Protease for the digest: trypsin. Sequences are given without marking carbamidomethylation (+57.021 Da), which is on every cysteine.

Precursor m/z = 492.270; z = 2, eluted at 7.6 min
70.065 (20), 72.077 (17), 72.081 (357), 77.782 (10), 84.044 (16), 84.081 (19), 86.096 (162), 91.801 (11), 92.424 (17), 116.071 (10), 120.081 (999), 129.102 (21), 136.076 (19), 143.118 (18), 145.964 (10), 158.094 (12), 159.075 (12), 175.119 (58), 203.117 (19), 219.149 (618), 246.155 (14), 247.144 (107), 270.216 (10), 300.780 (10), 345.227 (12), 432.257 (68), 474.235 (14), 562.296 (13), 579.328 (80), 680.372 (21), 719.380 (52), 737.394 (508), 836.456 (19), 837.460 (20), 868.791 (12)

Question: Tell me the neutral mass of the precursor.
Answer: 982.525 Da = 2 × (m/z − 1.00728).

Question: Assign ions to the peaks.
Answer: 175.119 [y1], 246.155 [y2], 345.227 [y3], 432.257 [y4], 579.328 [y5], 680.372 [y6], 737.394 [y7], 836.456 [y8], 247.144 [b2], 158.094 [y1-NH3], 562.296 [y5-NH3], 719.380 [y7-H2O], 219.149 [a2], 159.075 [GT internal], 72.081 [imm(V)], 120.081 [imm(F)]

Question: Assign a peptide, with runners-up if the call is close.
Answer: {"FVGTFSVAR": "99%"}

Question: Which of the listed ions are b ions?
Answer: b2.